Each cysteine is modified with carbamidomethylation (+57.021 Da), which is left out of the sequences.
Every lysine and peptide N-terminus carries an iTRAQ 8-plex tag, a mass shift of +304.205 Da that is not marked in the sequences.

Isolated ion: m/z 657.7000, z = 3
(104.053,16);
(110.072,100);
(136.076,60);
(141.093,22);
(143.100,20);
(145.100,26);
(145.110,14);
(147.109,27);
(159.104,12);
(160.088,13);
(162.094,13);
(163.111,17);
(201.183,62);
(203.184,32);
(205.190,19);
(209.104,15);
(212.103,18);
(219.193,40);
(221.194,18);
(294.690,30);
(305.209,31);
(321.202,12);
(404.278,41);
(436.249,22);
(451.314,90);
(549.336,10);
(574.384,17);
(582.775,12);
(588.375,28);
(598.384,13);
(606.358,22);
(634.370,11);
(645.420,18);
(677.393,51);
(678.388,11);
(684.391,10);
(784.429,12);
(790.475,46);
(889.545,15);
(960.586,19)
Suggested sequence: MLGALVAMYEHK
Confidence: 99%
Other contenders: n/a
PTMs: only the fixed ones | Error: -8.2 ppm | Intensity explained: 51% | Bond coverage: 9 of 11 | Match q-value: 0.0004 | Termini: one end was not made by the enzyme | Order not shown by the fragments: M8-E10
Labelled peaks: imm(M) 104.053, imm(H) 110.072, imm(Y) 136.076, y2^2 294.690, cleaved tag 305.209, b1 436.249, y1 451.314, b2 549.336, y2 588.375, b3 606.358, b4 677.393, b5 790.475, b6 889.545, b7 960.586

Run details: The material is from Homo sapiens. Sample conditions: material: uterosacral ligament connective tissue. Protease used: trypsin. Acquisition instrument: Q Exactive.